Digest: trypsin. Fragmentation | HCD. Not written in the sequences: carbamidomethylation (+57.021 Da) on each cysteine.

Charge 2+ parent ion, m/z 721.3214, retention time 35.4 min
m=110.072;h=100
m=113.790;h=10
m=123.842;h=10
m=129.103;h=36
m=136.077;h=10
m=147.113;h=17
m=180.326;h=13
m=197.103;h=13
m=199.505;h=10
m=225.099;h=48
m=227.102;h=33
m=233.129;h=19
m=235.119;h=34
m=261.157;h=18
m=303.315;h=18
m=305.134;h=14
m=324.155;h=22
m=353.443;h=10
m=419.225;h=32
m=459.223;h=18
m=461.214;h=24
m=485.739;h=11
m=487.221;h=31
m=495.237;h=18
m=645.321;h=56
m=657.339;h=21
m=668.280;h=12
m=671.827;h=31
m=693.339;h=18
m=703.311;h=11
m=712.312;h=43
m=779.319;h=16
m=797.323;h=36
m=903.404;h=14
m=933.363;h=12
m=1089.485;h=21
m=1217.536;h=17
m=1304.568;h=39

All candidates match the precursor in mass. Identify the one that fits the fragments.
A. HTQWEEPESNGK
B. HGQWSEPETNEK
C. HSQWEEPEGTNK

C

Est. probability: 99%
Explained peaks:
110.072: imm. H
129.103: y1-H2O
147.113: y1
197.103: a2
225.099: b2
227.102: EP internal
261.157: y2
419.225: y4
645.321: y6
668.280: b5
712.312: p-H2O²⁺
779.319: b6-H2O
797.323: b6
903.404: y8
1089.485: y9
1217.536: y10
1304.568: y11